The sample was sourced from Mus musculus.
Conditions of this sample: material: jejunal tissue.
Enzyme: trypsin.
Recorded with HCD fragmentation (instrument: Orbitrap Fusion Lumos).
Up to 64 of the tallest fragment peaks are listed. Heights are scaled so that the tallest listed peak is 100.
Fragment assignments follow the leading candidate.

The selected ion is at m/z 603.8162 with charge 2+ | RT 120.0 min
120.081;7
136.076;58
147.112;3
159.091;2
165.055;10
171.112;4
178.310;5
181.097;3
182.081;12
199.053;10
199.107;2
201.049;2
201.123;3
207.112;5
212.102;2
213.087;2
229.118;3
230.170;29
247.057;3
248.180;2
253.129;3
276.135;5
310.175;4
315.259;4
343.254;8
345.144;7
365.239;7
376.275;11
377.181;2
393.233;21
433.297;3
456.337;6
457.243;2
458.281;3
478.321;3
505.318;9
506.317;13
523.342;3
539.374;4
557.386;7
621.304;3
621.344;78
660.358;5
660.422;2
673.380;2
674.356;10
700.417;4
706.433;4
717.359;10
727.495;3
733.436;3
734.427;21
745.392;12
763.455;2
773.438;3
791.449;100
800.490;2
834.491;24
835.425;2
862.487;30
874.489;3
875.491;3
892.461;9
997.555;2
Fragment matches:
182.081  y1
345.144  y2
393.233  b1
506.317  b2
621.344  b3
734.427  b4
791.449  b5
862.487  b6
773.438  b5-H2O
365.239  a1
478.321  a2
706.433  a4
763.455  a5
834.491  a6
171.112  int. LG
201.123  int. LD-CO
229.118  int. LD
136.076  Imm-Y
230.170  whole tag
Suggested sequence: [TMT6plex]-YLDLGAYY
ID confidence: 0.99
Other contenders: none
Mods: a TMT 6/10/11-plex tag on the N-terminus
Precursor error: +0.6 ppm
Intensity explained: 67%
Backbone bonds with an ion: 7 of 7
Taxon: Mus musculus
Stretches of unproven order: none